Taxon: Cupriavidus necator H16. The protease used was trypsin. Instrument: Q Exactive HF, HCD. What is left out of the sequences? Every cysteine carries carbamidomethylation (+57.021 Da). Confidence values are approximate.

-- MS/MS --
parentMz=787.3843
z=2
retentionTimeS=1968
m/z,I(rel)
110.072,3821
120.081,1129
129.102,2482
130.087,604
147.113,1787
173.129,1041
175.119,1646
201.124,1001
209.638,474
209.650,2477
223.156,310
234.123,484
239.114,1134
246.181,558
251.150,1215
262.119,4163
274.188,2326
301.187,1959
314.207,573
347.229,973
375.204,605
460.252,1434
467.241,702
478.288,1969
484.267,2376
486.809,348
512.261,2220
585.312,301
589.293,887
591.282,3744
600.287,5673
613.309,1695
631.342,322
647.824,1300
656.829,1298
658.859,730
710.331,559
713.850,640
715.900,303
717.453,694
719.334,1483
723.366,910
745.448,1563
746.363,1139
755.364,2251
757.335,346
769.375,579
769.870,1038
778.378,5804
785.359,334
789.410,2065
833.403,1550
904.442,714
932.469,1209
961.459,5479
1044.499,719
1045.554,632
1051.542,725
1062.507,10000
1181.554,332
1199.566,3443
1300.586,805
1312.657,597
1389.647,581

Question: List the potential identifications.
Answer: FNLHTGDSIEGEVR (99%)

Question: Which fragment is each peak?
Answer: y1 at 175.12, y2 at 274.19, y4 at 460.25, y5 at 589.29, y7 at 789.41, y8 at 904.44, y9 at 961.46, y10 at 1062.51, y11 at 1199.57, y11²⁺ at 600.29, y12 at 1312.66, y12²⁺ at 656.83, y13²⁺ at 713.85, b2 at 262.12, b3 at 375.20, b4 at 512.26, b5 at 613.31, b7 at 785.36, b12 at 1300.59, y10-H2O at 1044.50, y11-H2O at 1181.55, y11-H2O²⁺ at 591.28, y12-H2O²⁺ at 647.82, a2 at 234.12, a4 at 484.27, a5 at 585.31, precursor-H2O²⁺ at 778.38, internal-SI-CO at 173.13, internal-SI at 201.12, internal-LH-CO at 223.16, internal-HT at 239.11, internal-LH at 251.15, imm(H) at 110.07, imm(F) at 120.08

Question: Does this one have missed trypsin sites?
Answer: No site was missed.

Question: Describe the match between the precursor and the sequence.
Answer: Calculated m/z 787.3839 implies an error of +0.5 ppm.

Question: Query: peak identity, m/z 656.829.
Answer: Peak at m/z 656.829, assigned y12²⁺: the last 12 residues (LHTGDSIEGEVR), charge 2+.